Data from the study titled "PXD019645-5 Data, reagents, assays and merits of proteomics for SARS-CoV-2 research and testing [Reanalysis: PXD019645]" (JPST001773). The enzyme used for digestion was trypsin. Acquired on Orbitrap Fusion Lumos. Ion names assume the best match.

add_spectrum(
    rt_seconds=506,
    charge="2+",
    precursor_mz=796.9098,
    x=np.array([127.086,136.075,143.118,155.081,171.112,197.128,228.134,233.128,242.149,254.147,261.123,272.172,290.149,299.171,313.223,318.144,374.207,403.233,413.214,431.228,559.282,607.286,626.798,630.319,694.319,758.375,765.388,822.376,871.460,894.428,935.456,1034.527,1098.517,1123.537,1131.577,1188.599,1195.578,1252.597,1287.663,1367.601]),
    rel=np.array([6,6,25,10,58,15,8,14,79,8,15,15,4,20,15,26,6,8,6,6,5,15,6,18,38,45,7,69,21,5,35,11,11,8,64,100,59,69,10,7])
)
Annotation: 127.09 internal GP-CO; 136.08 Y immonium; 143.12 a_2; 155.08 internal GP; 171.11 b_2; 228.13 internal AVG; 233.13 internal PY-CO; 242.15 b_3; 261.12 internal PY; 272.17 y_2; 299.17 internal AAVG; 318.14 internal GPY; 374.21 internal PYI; 431.23 internal GPYI; 607.29 y_5; 626.80 y_11++; 630.32 y_6-CH4SO; 694.32 y_6; 758.38 y_7-CH4SO; 822.38 y_7; 871.46 y_8-CH4SO; 935.46 y_8; 1034.53 y_9-CH4SO; 1098.52 y_9; 1131.58 y_10-CH4SO; 1188.60 y_11-CH4SO; 1195.58 y_10; 1252.60 y_11; 1287.66 y_12-CH4SO
Top candidate: VAAVGPYIQSSTM(ox)PR
Probability: 0.99
Modifications: oxidation on M13; Chemical formula: C69H113N19O22S; Theoretical neutral mass: 1591.8028 Da; Matched intensity: 91%; Bond coverage: 10 of 14; Residues the ladder does not order: V1-A2, S11-M13, P14-R15